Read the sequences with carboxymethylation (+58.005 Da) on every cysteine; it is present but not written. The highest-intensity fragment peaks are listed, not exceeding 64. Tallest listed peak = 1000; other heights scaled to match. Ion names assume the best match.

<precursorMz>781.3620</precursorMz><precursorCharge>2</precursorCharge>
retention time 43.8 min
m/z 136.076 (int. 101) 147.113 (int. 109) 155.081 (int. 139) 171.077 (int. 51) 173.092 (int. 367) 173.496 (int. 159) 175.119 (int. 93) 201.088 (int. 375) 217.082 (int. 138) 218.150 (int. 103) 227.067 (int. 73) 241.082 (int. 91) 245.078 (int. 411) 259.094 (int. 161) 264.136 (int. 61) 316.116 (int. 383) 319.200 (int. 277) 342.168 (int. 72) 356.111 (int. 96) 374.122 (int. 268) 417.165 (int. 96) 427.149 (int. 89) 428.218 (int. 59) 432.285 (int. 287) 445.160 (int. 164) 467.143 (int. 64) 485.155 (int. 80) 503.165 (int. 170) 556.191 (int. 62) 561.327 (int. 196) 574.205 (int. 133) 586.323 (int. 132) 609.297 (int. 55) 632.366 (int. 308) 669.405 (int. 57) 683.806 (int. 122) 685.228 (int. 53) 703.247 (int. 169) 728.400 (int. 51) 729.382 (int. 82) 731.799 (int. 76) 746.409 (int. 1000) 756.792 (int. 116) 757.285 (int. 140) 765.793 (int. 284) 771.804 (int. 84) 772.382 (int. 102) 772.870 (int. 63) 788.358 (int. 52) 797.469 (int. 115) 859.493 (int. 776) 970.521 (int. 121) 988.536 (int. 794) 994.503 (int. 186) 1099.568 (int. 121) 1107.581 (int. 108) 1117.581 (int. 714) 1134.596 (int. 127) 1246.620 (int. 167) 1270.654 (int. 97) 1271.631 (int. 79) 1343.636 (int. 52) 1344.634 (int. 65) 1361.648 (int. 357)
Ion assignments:
147.113	y1 +K
218.150	y2 +A
319.200	y3 +T
432.285	y4 +L
561.327	y5 +E
632.366	y6 +A
746.409	y7 +N
859.493	y8 +I
988.536	y9 +E
1117.581	y10 +E
1246.620	y11 +E
1361.648	y12 +D
201.088	b2 +AE
316.116	b3 +D
445.160	b4 +E
574.205	b5 +E
703.247	b6 +E
728.400	y7-H2O
729.382	y7-NH3
970.521	y9-H2O
1099.568	y10-H2O
1343.636	y12-H2O
1344.634	y12-NH3
427.149	b4-H2O
556.191	b5-H2O
173.092	a2
417.165	a4
217.082	int. ED-CO
227.067	int. ED-H2O
241.082	int. EE-H2O
245.078	int. ED
259.094	int. EE
356.111	int. EDE-H2O
374.122	int. EDE
428.218	int. EINA
503.165	int. EDEE
Top hit: AEDEEEINAELTAK [almost certain, 99%]
Modified residues: none
Calculated mass: 1560.7155 Da
Mass error: -3.9 ppm
Neutral mass: 1560.709 Da

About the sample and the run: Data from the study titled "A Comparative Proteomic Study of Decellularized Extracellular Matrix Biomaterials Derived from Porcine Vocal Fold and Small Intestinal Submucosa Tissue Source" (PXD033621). Taxonomy: Sus scrofa. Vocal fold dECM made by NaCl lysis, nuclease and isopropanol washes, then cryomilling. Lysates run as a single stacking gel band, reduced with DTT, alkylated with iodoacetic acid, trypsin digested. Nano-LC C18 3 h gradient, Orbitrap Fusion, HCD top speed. Sample conditions: material: vocal fold; treatment: decellularized. Protein cleavage by trypsin. Instrument of acquisition: Orbitrap Fusion.